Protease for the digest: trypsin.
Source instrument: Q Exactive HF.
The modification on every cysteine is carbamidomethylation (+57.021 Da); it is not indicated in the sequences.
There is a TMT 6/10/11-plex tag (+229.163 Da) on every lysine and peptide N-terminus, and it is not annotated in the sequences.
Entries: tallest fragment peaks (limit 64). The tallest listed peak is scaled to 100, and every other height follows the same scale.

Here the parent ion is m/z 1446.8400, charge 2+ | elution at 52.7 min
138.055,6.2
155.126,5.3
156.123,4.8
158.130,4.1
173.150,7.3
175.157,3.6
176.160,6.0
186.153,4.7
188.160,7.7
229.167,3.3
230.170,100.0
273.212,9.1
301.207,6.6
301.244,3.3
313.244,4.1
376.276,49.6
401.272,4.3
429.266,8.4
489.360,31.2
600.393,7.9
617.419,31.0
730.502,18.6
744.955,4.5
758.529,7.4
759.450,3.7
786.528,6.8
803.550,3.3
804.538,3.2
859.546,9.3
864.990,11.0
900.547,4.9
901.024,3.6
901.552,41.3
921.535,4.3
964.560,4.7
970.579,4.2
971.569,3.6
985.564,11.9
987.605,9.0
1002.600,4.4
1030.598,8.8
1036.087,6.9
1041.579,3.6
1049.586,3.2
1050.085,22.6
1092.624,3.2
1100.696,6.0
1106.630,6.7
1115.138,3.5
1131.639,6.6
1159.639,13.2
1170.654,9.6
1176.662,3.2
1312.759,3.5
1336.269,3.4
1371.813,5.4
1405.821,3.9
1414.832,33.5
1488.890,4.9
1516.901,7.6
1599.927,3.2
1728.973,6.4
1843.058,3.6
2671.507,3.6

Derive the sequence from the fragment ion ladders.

Precursor: m/z 1446.8400; charge: 2+; neutral mass: 2891.665 Da.

Beginning at water plus a proton (19.018), read the y ions from the C-terminus:
y1 376.276: +357.258 = K(+229.16)
y2 489.360: +113.084 = L/I
y3 617.419: +128.059 = Q
y4 730.502: +113.083 = L/I
y5 859.546: +129.044 = E
y6 987.605: +128.059 = Q
y7 1100.696: +113.091 = L/I
End of the y ladder to MH+: 1791.98 = an unresolved gap

From the N-terminus, the b series, with one proton (1.007) as its origin:
b1 301.207: +300.200 = A with the terminal +229.16
b2 429.266: +128.059 = Q
b3 786.528: +357.262 = K(+229.16)
b4 901.552: +115.024 = D
b5 1030.598: +129.046 = E
b6 1159.639: +129.041 = E
b7 1516.901: +357.262 = K(+229.16)

The complement of y 1100.696 lies 276.08 from b 1516.901: a gap that fits E + M(+15.99) (order open)

Together the steps give AQKDEEK[276.08]LQELQLK, with each open stretch written as its mass. Leu and Ile weigh the same, so both are written L.

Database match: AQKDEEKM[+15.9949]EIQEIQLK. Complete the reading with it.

276.08 Da is M[+15.9949]E, whose residues add up to 276.078.
Total: 2891.645 Da calculated, 2891.665 Da from the precursor.

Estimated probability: 99%
Fragment annotation:
mz,ion
230.170,cleaved tag
273.212,a1
301.207,b1
376.276,y1
401.272,a2
429.266,b2
489.360,y2
600.393,y3-17
617.419,y3
730.502,y4
758.529,a3
786.528,b3
859.546,y5
901.552,b4
970.579,y6-17
987.605,y6
1002.600,a5
1030.598,b5
1100.696,y7
1131.639,a6
1159.639,b6
1414.832,precursor-64^2+
1516.901,b7
1599.927,b8-64
1728.973,b9-64